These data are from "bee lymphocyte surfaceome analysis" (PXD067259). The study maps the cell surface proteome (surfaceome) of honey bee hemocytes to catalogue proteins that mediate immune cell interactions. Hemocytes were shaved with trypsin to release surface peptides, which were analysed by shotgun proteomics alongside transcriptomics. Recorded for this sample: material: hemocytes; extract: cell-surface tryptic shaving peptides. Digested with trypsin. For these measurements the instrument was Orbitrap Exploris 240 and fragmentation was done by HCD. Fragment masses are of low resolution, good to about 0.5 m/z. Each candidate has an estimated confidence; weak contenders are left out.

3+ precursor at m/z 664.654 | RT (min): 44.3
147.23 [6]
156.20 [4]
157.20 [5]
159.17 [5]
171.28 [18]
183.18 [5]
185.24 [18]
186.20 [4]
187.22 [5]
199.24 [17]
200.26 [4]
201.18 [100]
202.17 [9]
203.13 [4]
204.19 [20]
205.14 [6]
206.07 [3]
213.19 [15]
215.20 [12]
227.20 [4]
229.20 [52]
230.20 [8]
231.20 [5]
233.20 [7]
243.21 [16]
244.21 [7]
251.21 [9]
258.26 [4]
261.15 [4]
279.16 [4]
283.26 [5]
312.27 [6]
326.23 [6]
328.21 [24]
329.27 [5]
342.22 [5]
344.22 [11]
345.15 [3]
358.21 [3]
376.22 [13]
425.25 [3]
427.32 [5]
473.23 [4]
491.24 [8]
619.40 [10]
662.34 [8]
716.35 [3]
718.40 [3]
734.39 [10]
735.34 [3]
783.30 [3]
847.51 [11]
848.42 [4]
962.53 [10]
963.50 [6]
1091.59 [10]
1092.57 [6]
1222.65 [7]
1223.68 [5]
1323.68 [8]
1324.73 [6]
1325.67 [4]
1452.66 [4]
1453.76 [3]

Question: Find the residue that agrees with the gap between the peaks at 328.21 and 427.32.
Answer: Gap: 99.11 | Match: valine (V) | Residue mass: 99.07

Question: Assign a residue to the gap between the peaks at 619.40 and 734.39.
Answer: The difference is 114.99, which corresponds to aspartate (D), residue mass 115.03.

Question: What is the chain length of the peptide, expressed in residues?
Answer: 18 residues long.

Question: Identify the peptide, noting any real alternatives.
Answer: DIVVLETMEDIDKDGDGK (confidence 0.99)

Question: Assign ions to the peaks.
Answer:
y1 147.23
y2-NH3 187.22
a2 201.18
y2 204.19
b2 229.20
b3 328.21
y4-H2O 358.21
y4 376.22
b4 427.32
y5 491.24
y6 619.40
y12++ 662.34
y7-H2O 716.35
y7 734.39
y7 iso1 735.34
y8 847.51
y8 iso1 848.42
y9 962.53
y9 iso1 963.50
y10 1091.59
y10 iso1 1092.57
y11 1222.65
y11 iso1 1223.68
y12 1323.68
y12 iso1 1324.73
y13 1452.66
y13 iso1 1453.76

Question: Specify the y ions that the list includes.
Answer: y1, y2, y4, y5, y6, y7, y8, y9, y10, y11, y12 and y13.

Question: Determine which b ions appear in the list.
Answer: b2, b3 and b4.

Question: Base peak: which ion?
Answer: The annotation at m/z 201.18 is a2, which stands for the first 2 residues (DI), charge 1+, minus CO.